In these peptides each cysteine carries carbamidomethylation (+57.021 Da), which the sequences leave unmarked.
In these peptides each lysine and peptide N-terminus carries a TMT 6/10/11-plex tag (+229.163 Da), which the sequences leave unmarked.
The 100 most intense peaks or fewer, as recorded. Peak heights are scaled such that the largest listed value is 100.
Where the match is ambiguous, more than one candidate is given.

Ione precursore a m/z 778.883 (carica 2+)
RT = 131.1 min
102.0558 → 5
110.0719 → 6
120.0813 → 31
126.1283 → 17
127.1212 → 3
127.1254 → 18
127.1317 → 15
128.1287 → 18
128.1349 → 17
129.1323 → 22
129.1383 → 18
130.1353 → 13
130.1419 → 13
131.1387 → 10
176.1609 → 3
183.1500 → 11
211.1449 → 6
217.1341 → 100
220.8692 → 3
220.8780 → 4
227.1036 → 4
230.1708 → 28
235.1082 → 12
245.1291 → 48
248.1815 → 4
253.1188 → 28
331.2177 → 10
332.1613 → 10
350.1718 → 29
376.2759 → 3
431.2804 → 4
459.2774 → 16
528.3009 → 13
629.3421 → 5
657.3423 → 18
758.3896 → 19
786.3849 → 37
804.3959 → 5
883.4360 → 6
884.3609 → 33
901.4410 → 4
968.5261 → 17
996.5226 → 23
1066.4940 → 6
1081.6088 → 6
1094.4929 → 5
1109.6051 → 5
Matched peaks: 253.1188 (y2 +FS) | 350.1718 (y3 +P) | 331.2177 (b1 +T) | 459.2774 (b2 +Q) | 884.3609 (b5 +S(+79.97)EE) | 1094.4929 (b7 +PL) | 235.1082 (y2-H2O) | 332.1613 (y3-H2O) | 528.3009 (b3-H3PO4) | 657.3423 (b4-H3PO4) | 786.3849 (b5-H3PO4) | 883.4360 (b6-H3PO4) | 996.5226 (b7-H3PO4) | 1109.6051 (b8-H3PO4) | 431.2804 (a2) | 183.1500 (internal PL-CO) | 211.1449 (internal PL) | 217.1341 (internal PF-CO) | 227.1036 (internal EP) | 245.1291 (internal PF) | 102.0558 (immonium E) | 120.0813 (immonium F) | 230.1708 (whole tag) | 126.1283 (tag reporter) | 127.1212 (tag reporter) | 127.1254 (tag reporter) | 127.1317 (tag reporter) | 128.1287 (tag reporter) | 128.1349 (tag reporter) | 129.1323 (tag reporter) | 129.1383 (tag reporter) | 130.1353 (tag reporter) | 130.1419 (tag reporter) | 131.1387 (tag reporter)
Proposed peptide: TQS(+79.97)EEPLLPFS [high]
Monoisotopic mass: 1555.7374 Da; Explained intensity: 88%; Cleavages seen: 6 of 10; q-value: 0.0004; Source protein: Pleckstrin homology domain-containing family A member 3 (Plekha3, Q9ERS4); Taxon: Mus musculus

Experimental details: The sample comes from Mus musculus. Sample conditions: method: TMT labelled, phosphopeptide enrichment, LC-MS/MS. Protease used: trypsin. Precursor fragmentation: HCD.